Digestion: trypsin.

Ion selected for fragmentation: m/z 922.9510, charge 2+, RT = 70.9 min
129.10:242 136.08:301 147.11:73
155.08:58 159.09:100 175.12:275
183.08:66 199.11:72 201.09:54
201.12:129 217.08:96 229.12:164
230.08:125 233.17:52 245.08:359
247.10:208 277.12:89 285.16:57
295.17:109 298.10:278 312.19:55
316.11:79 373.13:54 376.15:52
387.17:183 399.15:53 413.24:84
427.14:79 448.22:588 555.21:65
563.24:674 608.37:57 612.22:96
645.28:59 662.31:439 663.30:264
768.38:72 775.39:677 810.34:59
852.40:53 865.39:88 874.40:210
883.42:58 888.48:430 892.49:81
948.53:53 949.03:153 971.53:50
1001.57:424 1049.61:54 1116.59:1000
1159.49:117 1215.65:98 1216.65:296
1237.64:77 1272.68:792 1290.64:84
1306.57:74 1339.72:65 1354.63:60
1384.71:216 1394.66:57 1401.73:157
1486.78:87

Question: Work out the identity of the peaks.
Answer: y1 at 175.12 | y4 at 448.22 | y5 at 563.24 | y6 at 662.31 | y7 at 775.39 | y8 at 888.48 | y9 at 1001.57 | y10 at 1116.59 | y11 at 1215.65 | y12 at 1272.68 | b2 at 201.09 | b3 at 316.11 | y6-NH3 at 645.28 | b2-H2O at 183.08 | b3-H2O at 298.10 | b4-H2O at 427.14 | b5-H2O at 555.21 | b6-H2O at 612.22 | int DL-CO at 201.12 | int DT at 217.08 | int DL at 229.12 | int DE at 245.08 | int QGV at 285.16 | int DEQ at 373.13

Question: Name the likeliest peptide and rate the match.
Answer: EADEQGVDLLLVDTGDR
Chance of being right: 0.99
Close rivals: none

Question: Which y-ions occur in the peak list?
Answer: y1, y4, y5, y6, y7, y8, y9, y10, y11 and y12.